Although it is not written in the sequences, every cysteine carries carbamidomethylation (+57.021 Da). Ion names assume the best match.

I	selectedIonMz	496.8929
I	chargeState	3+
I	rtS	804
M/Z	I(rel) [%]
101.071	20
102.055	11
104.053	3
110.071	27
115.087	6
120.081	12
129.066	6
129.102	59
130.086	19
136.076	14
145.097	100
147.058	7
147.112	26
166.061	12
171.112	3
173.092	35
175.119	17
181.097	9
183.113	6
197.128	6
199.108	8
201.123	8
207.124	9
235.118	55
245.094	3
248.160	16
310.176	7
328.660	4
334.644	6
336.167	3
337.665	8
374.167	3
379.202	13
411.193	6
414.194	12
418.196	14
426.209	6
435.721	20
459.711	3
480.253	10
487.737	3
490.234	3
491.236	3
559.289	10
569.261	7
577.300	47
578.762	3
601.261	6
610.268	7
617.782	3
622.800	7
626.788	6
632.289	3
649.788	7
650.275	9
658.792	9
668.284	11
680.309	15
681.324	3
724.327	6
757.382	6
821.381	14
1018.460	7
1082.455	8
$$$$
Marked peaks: 147.11 (y1+ +K); 248.16 (y2+ +T); 379.20 (y3+ +M); 480.25 (y4+ +T); 577.30 (y5+ +P); 724.33 (y6+ +M[Oxidation]); 821.38 (y7+ +P); 411.19 (y7++); 1082.46 (y9+ +TC); 610.27 (y10++ +H); 658.79 (y11++ +P); 173.09 (b2+ +TA); 668.28 (b6+); 334.64 (b6++); 129.10 (y1-H2O+); 130.09 (y1-NH3+); 181.10 (y3-H2O++); 559.29 (y5-H2O+); 601.26 (y10-H2O++); 649.79 (y11-H2O++); 490.23 (b5-H2O+); 650.28 (b6-H2O+); 374.17 (b7-H2O++); 145.10 (a2+); 171.11 (int PT-CO); 199.11 (int PT); 207.12 (int PH-CO); 235.12 (int PH); 245.09 (int PM[Oxidation]); 336.17 (int PHT); 104.05 (M immonium); 110.07 (H immonium)
Ranked matches:
* TAPHTCPM[Oxidation]PTMTK (secure)
PTMs: oxidation on M8; Calculated monoisotopic mass: 1487.6571 Da; Bonds covered: 10 of 12; Source protein: IQ domain-containing protein N (IQCN, Q9H0B3); Protein positions: 390-402; Measured neutral mass: 1487.657 Da

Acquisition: Sample species: Homo sapiens. Sample conditions: material: ejaculated spermatozoa. For digestion, trypsin was used. Spectra were acquired by HCD fragmentation.